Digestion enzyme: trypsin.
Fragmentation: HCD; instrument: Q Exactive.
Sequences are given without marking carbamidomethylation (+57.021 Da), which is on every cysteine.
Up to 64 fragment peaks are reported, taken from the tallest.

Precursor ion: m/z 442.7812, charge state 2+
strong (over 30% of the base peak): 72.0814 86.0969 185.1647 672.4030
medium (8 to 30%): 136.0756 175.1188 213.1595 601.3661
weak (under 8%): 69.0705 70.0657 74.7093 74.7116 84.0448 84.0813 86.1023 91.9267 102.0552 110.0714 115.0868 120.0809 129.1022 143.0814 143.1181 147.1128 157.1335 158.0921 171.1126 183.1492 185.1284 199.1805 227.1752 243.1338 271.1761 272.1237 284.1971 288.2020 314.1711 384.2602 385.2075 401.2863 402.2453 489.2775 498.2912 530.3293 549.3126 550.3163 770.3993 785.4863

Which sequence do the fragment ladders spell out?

Given a precursor m/z of 442.7812 and a charge of 2+, the neutral mass equals 883.548 Da.

y ladder, starting at 19.018 for water plus a proton, read from the C-terminus:
y1 175.1188: +156.1010 = R
y2 288.2020: +113.0832 = L/I
y3 401.2863: +113.0843 = L/I
y4 530.3293: +129.0430 = E
y5 601.3661: +71.0368 = A
y6 672.4030: +71.0369 = A
y7 785.4863: +113.0833 = L/I
Last y ion to whole peptide (MH+): 99.07 = V

b series | from N-terminus | start H+ (1.007):
b2 213.1595: +212.1522 = a gap (could be L/I + V, in either order)
b3 284.1971: +71.0376 = A

VIAAELIR matches; calculated mass 883.549 Da. Caveat: nothing in these steps tells L from I.

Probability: 0.99
Fragment annotation:
175.1188 → y1 +R
288.2020 → y2 +I
401.2863 → y3 +L
530.3293 → y4 +E
601.3661 → y5 +A
672.4030 → y6 +A
785.4863 → y7 +I
213.1595 → b2 +VI
284.1971 → b3 +A
158.0921 → y1-NH3
271.1761 → y2-NH3
384.2602 → y3-NH3
185.1647 → a2
115.0868 → internal AA-CO
143.0814 → internal AA
157.1335 → internal IA-CO
185.1284 → internal IA
199.1805 → internal LI-CO
227.1752 → internal LI
243.1338 → internal EL
272.1237 → internal AAE
314.1711 → internal AEL
385.2075 → internal IAAE
72.0814 → immonium V
84.0448 → immonium E-H2O
86.0969 → immonium L/I
102.0552 → immonium E